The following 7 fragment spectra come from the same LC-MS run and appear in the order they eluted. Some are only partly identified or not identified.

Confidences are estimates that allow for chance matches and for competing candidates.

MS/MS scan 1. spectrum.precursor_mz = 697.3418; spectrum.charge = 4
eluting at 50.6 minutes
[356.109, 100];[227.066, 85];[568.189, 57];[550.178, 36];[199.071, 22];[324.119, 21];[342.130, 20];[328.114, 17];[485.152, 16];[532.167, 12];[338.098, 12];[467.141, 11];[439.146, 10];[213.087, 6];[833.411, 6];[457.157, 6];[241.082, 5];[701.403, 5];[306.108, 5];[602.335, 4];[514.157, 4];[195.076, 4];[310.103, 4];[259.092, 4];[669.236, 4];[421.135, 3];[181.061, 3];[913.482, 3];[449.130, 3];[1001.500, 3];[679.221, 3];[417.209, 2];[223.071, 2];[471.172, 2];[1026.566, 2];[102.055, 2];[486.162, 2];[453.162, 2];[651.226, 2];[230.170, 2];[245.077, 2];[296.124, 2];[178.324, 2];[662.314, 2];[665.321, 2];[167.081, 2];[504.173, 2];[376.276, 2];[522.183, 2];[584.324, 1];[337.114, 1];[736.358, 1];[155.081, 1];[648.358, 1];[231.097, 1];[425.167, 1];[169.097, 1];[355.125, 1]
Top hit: (+229.16)-AAETVPDLPS(+79.97)PPTEAPAPASNTSTR
Probability correct: 0.80
Lower-ranked matches: (+229.16)-AAETVPDLPSPPT(+79.97)EAPAPASNTSTR (confidence 0.10)
Too few site-determining ions to place the modification firmly.
Protein: TOM1-like protein 2 (Tom1l2, Q5SRX1); Neutral mass: 2785.338 Da
Fragment annotation, assuming the first: {"102.055": "imm. E", "230.170": "intact tag", "417.209": "y8++", "584.324": "b4-H2O", "602.335": "b4", "665.321": "y6", "701.403": "b5", "736.358": "y7", "833.411": "y8", "913.482": "b7", "1001.500": "y10", "1026.566": "b8"}

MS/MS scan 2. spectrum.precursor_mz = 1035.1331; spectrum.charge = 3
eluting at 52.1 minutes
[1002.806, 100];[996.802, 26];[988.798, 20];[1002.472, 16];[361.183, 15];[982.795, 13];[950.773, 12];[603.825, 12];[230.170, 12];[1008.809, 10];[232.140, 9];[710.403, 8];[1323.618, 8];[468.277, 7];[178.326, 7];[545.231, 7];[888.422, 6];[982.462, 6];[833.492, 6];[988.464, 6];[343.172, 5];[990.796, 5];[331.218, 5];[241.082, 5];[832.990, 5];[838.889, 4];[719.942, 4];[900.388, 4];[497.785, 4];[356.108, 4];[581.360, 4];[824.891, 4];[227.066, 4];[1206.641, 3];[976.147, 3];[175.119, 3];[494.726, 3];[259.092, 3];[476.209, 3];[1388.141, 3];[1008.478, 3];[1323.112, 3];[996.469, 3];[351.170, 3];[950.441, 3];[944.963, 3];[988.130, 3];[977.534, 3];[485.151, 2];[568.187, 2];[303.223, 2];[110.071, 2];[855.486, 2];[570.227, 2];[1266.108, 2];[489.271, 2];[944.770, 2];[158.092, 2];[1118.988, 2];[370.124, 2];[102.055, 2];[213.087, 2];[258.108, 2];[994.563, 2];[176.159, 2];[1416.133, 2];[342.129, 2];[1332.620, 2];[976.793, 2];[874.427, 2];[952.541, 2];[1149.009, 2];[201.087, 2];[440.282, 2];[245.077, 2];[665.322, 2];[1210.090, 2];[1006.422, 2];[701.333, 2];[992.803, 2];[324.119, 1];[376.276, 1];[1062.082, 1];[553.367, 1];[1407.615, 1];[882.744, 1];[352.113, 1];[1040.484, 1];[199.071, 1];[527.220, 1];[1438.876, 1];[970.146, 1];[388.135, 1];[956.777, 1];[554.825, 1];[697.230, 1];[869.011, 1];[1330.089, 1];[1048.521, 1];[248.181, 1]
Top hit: (+229.16)-THIEQRPDC(+45.99)SSFVIESAERS(+79.97)DEGR
Probability correct: 0.95
Precursor mass error: +1.1 ppm; Share of listed intensity explained: 34%; Bonds covered: 13 of 23; Protein: Myosin-binding protein C, fast-type (Mybpc2, Q5XKE0); Neutral mass: 3102.377 Da; Order not fixed by the main ion series: Q5-R6, P7-D8, C9-F12, E15-S20
Fragment annotation: {"102.055": "imm. E", "110.071": "imm. H", "158.092": "y1-NH3", "175.119": "y1", "230.170": "intact tag", "232.140": "y2", "303.223": "a1", "331.218": "b1", "343.172": "y3-H2O", "351.170": "y6-H3PO4++", "361.183": "y3", "440.282": "a2", "468.277": "b2", "476.209": "y4", "489.271": "b6-NH3++", "494.726": "y9-H3PO4++", "497.785": "b6++", "545.231": "y5-H3PO4", "553.367": "a3", "581.360": "b3", "603.825": "b8++", "665.322": "y12-H3PO4++", "701.333": "y6-H3PO4", "710.403": "b4", "838.889": "b12++", "888.422": "b13++", "900.388": "y16-H3PO4++", "944.963": "b14++", "977.534": "b6-NH3", "994.563": "b6", "1002.472": "prec-H3PO4+++", "1006.422": "y18-H3PO4++", "1206.641": "b8", "1323.112": "b21-H3PO4++", "1323.618": "b21-H3PO4++ iso1"}

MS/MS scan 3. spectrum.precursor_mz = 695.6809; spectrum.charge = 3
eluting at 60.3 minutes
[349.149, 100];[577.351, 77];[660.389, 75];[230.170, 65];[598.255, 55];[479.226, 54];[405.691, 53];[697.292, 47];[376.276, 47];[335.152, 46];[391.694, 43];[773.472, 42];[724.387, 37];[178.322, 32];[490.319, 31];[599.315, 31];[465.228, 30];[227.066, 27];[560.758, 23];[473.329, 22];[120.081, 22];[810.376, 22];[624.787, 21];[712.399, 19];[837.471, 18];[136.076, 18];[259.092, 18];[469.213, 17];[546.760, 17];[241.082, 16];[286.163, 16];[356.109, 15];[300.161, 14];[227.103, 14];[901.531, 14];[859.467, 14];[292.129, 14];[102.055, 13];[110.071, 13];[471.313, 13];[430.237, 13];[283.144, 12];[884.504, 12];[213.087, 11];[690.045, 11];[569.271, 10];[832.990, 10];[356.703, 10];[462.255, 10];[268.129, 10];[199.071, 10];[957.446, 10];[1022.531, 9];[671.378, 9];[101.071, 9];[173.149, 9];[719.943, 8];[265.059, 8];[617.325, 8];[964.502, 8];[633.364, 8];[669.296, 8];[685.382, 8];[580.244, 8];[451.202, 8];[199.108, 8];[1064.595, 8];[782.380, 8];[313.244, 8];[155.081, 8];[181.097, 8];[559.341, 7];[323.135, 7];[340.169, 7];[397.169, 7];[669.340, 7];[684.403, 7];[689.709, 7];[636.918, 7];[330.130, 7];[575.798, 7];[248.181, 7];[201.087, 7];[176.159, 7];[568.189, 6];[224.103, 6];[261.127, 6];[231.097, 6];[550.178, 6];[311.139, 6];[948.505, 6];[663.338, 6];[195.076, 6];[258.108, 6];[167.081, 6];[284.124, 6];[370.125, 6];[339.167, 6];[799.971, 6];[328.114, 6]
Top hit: (+229.16)-S(+79.97)YHIFYQIM(+15.99)SNK(+229.16)
Probability correct: 0.99
Precursor mass error: +0.0 ppm; Share of listed intensity explained: 58%; Bonds covered: 10 of 11; Neutral mass: 2084.021 Da; Order not fixed by the main ion series: Y2-H3
Fragment annotation: {"101.071": "imm. Q", "110.071": "imm. H", "120.081": "imm. F", "136.076": "imm. Y", "230.170": "intact tag", "261.127": "internal IM(+15.99)", "283.144": "internal FY-CO", "292.129": "internal YQ", "300.161": "b3-H3PO4++", "311.139": "internal FY", "349.149": "b3++", "356.703": "b4-H3PO4++", "376.276": "y1", "397.169": "b1", "405.691": "b4++", "430.237": "b5-H3PO4++", "462.255": "b2-H3PO4", "479.226": "b5++", "490.319": "y2", "559.341": "y3-H2O", "560.758": "b6++", "575.798": "b7-H3PO4++", "577.351": "y3", "599.315": "b3-H3PO4", "624.787": "b7++", "660.389": "y4-CH4SO", "669.296": "a3", "697.292": "b3", "712.399": "b4-H3PO4", "724.387": "y4", "773.472": "y5-CH4SO", "782.380": "a4", "810.376": "b4", "837.471": "y5", "859.467": "b5-H3PO4", "901.531": "y6-CH4SO", "948.505": "y6-NH3", "957.446": "b5", "1022.531": "b6-H3PO4", "1064.595": "y7-CH4SO"}

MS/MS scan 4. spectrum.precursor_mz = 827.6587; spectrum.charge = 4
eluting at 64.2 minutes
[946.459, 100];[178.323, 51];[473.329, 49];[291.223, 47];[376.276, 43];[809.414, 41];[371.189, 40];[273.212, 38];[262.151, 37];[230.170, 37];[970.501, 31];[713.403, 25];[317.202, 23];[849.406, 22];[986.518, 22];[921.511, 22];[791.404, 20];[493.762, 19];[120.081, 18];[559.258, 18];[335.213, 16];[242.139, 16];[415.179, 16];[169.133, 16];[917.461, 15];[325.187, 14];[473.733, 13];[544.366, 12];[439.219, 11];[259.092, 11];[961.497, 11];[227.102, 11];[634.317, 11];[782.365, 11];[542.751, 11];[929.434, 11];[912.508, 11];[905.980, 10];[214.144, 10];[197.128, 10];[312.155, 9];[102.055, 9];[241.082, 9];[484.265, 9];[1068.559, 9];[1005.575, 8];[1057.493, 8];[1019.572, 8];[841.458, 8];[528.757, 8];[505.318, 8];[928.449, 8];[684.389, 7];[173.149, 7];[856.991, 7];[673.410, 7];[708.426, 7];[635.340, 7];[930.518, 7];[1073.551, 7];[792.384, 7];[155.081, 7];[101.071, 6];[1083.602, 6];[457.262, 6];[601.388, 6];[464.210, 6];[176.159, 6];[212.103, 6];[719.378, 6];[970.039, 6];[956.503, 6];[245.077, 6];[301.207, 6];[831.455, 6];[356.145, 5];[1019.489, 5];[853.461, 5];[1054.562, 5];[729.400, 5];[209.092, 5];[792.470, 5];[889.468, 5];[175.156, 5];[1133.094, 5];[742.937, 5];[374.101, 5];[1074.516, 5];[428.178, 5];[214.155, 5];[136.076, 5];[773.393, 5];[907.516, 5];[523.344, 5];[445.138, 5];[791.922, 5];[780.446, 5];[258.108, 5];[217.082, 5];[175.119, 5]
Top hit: (+229.16)-ASS(+79.97)LNFLNK(+229.16)S(+79.97)VEEPVQPGGTGLSDSR
Probability correct: 0.65
Lower-ranked matches: (+229.16)-AS(+79.97)SLNFLNK(+229.16)S(+79.97)VEEPVQPGGTGLSDSR (confidence 0.35)
Too few site-determining ions to place the modification firmly.
Protein: Kinesin light chain (Klc2, Q91YS4); Neutral mass: 3306.606 Da
Fragment annotation, assuming the first: {"101.071": "imm. Q", "102.055": "imm. E", "120.081": "imm. F", "175.119": "y1", "212.103": "internal PGG", "230.170": "intact tag", "262.151": "y2", "273.212": "a1", "301.207": "b1", "325.187": "internal PVQ", "356.145": "internal EEP", "457.262": "b3-H3PO4", "464.210": "y4", "473.733": "y10++", "528.757": "y11-H2O++", "634.317": "y6", "684.389": "b5-H3PO4", "708.426": "b9-H3PO4++", "782.365": "b5", "791.922": "b10-H3PO4++", "792.384": "y8", "831.455": "b6-H3PO4", "841.458": "b11-H3PO4++", "849.406": "y9", "905.980": "b12-H3PO4++", "928.449": "y10-H2O", "929.434": "b6", "946.459": "y10", "970.501": "b13-H3PO4++", "1019.489": "b13++", "1057.493": "y11-NH3", "1068.559": "b15-H3PO4++", "1074.516": "y11"}

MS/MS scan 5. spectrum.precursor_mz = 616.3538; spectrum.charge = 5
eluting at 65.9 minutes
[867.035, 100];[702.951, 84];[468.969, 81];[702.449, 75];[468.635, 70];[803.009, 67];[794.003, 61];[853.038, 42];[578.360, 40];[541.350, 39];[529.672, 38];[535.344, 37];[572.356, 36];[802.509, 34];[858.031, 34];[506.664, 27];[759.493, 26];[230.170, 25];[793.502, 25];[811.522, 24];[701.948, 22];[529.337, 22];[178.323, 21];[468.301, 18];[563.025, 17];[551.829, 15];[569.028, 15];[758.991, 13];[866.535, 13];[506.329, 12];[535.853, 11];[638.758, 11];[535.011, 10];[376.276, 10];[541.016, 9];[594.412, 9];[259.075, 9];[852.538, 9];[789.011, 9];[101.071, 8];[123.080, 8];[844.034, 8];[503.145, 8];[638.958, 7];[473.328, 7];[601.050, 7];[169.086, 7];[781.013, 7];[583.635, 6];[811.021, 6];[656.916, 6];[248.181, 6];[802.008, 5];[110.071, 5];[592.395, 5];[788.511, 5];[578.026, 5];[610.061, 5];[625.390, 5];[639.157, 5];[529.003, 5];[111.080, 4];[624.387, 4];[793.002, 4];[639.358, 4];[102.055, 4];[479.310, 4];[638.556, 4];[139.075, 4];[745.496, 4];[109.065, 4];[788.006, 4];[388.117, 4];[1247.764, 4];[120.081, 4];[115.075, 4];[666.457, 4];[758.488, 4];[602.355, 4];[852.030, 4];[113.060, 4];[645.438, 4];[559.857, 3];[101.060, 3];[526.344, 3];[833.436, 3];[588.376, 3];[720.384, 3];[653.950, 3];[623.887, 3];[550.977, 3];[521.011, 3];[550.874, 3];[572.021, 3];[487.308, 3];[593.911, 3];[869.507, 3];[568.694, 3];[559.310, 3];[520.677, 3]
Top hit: (+229.16)-LK(+229.16)GEALLQTPEC(+45.99)EIK(+229.16)EEGK(+229.16)
Probability correct: 0.90
Precursor mass error: +0.1 ppm; Share of listed intensity explained: 7%; Bonds covered: 6 of 18; Protein: Titin (Ttn, A2ASS6); Neutral mass: 3076.733 Da; Order not fixed by the main ion series: L1-A5, Q8-T9, P10-E11, C12-G18
Fragment annotation: {"101.071": "imm. Q", "102.055": "imm. E", "230.170": "intact tag", "376.276": "y1", "479.310": "b5++", "535.853": "b6++", "572.356": "y6-H2O++", "592.395": "b7++", "720.384": "y8++", "833.436": "y10++"}

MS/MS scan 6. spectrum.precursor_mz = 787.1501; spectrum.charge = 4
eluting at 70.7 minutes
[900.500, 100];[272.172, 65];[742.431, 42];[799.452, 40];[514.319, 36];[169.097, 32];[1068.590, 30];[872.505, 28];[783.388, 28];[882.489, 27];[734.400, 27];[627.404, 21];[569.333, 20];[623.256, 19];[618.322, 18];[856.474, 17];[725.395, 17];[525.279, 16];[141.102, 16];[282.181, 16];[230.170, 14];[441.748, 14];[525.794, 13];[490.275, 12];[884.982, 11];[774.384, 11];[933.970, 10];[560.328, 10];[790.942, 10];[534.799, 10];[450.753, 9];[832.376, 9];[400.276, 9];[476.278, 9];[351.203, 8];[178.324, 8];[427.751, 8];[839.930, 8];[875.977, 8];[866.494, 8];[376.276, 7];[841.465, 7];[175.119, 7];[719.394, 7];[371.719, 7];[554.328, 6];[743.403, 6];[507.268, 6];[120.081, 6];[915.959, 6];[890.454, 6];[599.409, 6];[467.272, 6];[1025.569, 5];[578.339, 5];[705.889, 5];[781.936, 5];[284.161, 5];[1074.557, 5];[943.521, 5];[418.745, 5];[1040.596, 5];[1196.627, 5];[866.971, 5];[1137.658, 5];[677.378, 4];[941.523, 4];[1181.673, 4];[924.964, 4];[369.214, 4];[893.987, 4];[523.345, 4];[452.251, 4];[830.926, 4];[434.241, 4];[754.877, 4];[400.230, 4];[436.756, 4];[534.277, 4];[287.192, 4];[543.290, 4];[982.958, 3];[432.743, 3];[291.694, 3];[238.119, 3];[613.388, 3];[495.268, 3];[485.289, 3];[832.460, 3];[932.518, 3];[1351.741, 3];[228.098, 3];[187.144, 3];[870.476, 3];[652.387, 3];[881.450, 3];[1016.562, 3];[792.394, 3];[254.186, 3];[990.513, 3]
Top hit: (+229.16)-GLNLDGTPALSTLGGFS(+79.97)PASK(+229.16)PSS(+79.97)PR
Probability correct: 0.90
Lower-ranked matches: (+229.16)-GLNLDGTPALSTLGGFS(+79.97)PASK(+229.16)PS(+79.97)SPR (confidence 0.05)
Too few site-determining ions to place the modification firmly.
Precursor mass error: +1.6 ppm; Share of listed intensity explained: 63%; Bonds covered: 15 of 25; Protein: Cyclin-L1 (Ccnl1, Q52KE7); Neutral mass: 3144.571 Da; Order not fixed by the main ion series: P8-A9, S11-L13, G14-S17, P18-A19, S20-K21, P22-S24
Fragment annotation, assuming the first: {"120.081": "imm. F", "141.102": "internal PA-CO", "169.097": "internal PA", "175.119": "y1", "230.170": "intact tag", "272.172": "y2", "282.181": "internal PAL", "287.192": "b1", "369.214": "internal PALS", "400.276": "b2", "485.289": "y7-H3PO4++", "514.319": "b3", "525.279": "y5-H3PO4", "534.277": "y7++", "569.333": "y9-H3PO4++", "599.409": "a4", "613.388": "internal PASK(+229.16)", "618.322": "y9++", "623.256": "y5", "627.404": "b4", "742.431": "b5", "754.877": "y12-H3PO4++", "783.388": "y13-H3PO4++", "799.452": "b6", "832.376": "y13++", "839.930": "y14-H3PO4++", "872.505": "a7", "882.489": "b7-H2O", "890.454": "y15-H3PO4++", "900.500": "b7", "933.970": "y16-H3PO4++", "982.958": "y16++", "990.513": "y17-H3PO4++", "1040.596": "a9", "1068.590": "b9", "1074.557": "y19-H3PO4++", "1137.658": "y9-H3PO4", "1181.673": "b10", "1351.741": "b12-H2O"}

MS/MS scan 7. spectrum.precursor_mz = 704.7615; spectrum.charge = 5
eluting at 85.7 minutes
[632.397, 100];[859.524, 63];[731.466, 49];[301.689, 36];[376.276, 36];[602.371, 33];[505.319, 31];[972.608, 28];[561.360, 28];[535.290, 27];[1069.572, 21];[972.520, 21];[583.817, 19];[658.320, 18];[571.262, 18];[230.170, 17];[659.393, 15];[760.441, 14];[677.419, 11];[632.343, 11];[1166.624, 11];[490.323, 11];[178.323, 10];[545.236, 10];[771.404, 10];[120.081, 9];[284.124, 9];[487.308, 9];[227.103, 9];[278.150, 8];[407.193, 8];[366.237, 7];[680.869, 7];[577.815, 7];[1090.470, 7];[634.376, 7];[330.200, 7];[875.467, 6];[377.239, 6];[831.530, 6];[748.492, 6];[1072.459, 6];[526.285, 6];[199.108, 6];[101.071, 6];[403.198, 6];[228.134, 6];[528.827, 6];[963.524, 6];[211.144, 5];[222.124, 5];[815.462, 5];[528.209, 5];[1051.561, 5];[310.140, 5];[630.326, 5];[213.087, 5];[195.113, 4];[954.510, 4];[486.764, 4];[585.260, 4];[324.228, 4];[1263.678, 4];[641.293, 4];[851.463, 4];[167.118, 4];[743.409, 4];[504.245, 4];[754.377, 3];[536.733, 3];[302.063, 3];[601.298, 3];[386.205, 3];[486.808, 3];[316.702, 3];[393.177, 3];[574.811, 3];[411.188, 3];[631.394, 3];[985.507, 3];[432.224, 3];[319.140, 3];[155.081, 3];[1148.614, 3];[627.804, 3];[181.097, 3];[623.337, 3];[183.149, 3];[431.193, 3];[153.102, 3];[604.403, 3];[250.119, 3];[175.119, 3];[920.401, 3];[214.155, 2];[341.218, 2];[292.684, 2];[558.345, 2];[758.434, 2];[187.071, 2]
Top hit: (+229.16)-FLAAVQLPEGFNLLC(+45.99)ST(+79.97)PPPPPDTGPEK(+229.16)
Probability correct: 0.65
Lower-ranked matches: (+229.16)-FLAAVQLPEGFNLLC(+45.99)S(+79.97)TPPPPPDTGPEK(+229.16) (confidence 0.35)
Too few site-determining ions to place the modification firmly.
Protein: Rho guanine nucleotide exchange factor 17 (Arhgef17, Q80U35); Neutral mass: 3518.771 Da
Fragment annotation, assuming the first: {"101.071": "imm. Q", "120.081": "imm. F", "155.081": "internal GP", "167.118": "internal PP-CO", "183.149": "internal LP-CO", "187.071": "internal EG", "195.113": "internal PP", "199.108": "internal PE-CO", "211.144": "internal LP", "213.087": "internal PD", "227.103": "internal PE", "228.134": "internal VQ", "230.170": "intact tag", "284.124": "internal PEG", "292.684": "y3-H2O++", "301.689": "y3++", "310.140": "internal PPD", "319.140": "internal GFN", "330.200": "y4++", "341.218": "internal VQL", "376.276": "y1", "377.239": "b1", "407.193": "internal PPPD", "411.188": "internal PPDT", "431.193": "internal PEGF", "432.224": "internal GFNL", "486.764": "y7++", "487.308": "y2-H2O", "490.323": "b2", "504.245": "internal PPPPD", "505.319": "y2", "526.285": "y8-H2O++", "535.290": "y8++", "545.236": "internal PEGFN", "561.360": "b3", "574.811": "y9-H2O++", "583.817": "y9++", "601.298": "internal PPPPPD", "602.371": "y3", "604.403": "a4", "623.337": "y10-H2O++", "632.343": "y10++", "632.397": "b4", "658.320": "internal PEGFNL", "659.393": "y4", "680.869": "y11++", "731.466": "b5", "743.409": "y5-NH3", "760.441": "y5", "831.530": "a6", "859.524": "b6", "875.467": "y6", "954.510": "y7-H2O", "972.520": "y7", "972.608": "b7", "1051.561": "y8-H2O", "1069.572": "y8", "1148.614": "y9-H2O", "1166.624": "y9", "1263.678": "y10"}

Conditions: organism=Mus musculus. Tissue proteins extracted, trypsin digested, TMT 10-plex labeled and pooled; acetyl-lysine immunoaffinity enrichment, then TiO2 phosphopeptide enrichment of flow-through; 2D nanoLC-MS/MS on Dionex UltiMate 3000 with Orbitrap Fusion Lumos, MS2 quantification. Experimental condition: strain: C57BL/6J; material: quadriceps muscle; extract: TiO2 phosphopeptide enrichment (acetyl-lysine flow-through); sex: male; mixed groups: young, aged, aged + Corylin, pooled reference. Peptides were produced with trypsin as the protease. The instrument was Orbitrap Fusion Lumos.